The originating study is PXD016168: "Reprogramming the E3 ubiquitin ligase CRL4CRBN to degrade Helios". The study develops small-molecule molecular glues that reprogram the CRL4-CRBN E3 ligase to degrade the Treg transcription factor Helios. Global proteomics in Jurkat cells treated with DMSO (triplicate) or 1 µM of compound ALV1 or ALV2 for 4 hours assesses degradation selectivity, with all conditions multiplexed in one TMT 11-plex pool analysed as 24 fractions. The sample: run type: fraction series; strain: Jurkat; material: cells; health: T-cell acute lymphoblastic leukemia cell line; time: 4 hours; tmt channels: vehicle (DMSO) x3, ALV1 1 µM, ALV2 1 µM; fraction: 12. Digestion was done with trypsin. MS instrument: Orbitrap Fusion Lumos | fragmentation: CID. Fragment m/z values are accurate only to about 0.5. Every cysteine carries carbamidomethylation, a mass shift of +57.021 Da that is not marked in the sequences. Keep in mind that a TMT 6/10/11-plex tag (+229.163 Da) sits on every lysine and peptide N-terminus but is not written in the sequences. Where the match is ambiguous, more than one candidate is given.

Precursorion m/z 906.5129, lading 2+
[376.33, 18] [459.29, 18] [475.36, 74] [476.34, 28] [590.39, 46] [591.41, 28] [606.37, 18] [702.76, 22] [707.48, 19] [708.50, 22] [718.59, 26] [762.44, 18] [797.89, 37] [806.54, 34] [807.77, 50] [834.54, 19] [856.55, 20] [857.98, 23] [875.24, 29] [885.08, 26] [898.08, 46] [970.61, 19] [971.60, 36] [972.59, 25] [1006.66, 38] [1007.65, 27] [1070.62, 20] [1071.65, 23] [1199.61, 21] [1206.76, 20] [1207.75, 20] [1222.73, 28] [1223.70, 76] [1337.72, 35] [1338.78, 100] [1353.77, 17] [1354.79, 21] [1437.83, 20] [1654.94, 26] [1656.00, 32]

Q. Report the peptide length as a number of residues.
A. Residues: 12.

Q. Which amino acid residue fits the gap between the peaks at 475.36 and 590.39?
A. The gap equals 115.03 and corresponds to aspartate (D), which has a residue mass of 115.03.

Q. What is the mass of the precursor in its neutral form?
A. Applying (m/z − 1.00728) × 2 yields 1811.011 Da.

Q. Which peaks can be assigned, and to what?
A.
y1 +K	376.33
y2 +V	475.36
y3 +D	590.39
y7	1006.66
y9 +TV	1206.76
y10 +F	1353.77
b2 +TQ	459.29
b3 +F	606.37
b4 +T	707.48
b5 +V	806.54
b9	1222.73
b10 +D	1337.72
y2 13C	476.34
y7 13C	1007.65

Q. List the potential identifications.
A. TQFTVSTLDDVK, probability 0.99

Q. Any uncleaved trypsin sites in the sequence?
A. No missed cleavages.

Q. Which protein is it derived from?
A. S phase cyclin A-associated protein in the endoplasmic reticulum (SCAPER, Q9BY12), residues 344 to 355.

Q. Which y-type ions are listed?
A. y1, y2, y3, y7, y9 and y10.

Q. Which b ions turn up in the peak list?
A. b2, b3, b4, b5, b9 and b10.